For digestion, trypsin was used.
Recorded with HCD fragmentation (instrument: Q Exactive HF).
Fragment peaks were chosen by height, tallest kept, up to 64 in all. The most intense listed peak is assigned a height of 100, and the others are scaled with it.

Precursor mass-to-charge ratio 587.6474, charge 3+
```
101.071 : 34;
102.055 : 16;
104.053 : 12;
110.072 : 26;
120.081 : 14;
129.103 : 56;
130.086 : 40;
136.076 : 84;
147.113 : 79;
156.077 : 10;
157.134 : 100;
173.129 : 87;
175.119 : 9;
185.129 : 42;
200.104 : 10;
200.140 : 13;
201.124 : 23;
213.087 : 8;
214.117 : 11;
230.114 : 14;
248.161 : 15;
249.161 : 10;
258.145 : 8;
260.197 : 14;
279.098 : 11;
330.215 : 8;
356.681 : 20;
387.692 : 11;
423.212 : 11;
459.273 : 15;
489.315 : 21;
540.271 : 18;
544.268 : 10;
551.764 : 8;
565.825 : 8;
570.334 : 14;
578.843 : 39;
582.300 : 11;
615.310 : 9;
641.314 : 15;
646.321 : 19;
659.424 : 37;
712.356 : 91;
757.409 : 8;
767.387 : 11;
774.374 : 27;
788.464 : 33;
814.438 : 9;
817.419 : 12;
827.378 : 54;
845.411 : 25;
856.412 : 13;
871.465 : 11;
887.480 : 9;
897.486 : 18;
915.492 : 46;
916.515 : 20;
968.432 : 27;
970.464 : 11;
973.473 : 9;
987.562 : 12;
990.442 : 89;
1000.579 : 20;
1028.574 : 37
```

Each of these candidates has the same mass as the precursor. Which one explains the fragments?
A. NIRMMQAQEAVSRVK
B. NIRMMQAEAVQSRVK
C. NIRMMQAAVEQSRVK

It is A, NIRMMQAQEAVSRVK.

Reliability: 99%
Ion assignments: 101.071 = immonium Q; 102.055 = immonium E; 104.053 = immonium M; 129.103 = y1-H2O; 130.086 = y1-NH3; 147.113 = y1; 200.140 = a2; 258.145 = b4^2; 330.215 = y6^2; 387.692 = b6^2; 423.212 = b7^2; 489.315 = y4; 551.764 = b9^2; 615.310 = y11-NH3^2; 646.321 = b5; 659.424 = y6; 774.374 = b6; 788.464 = y7; 817.419 = a7; 845.411 = b7; 916.515 = y8; 973.473 = b8; 987.562 = y9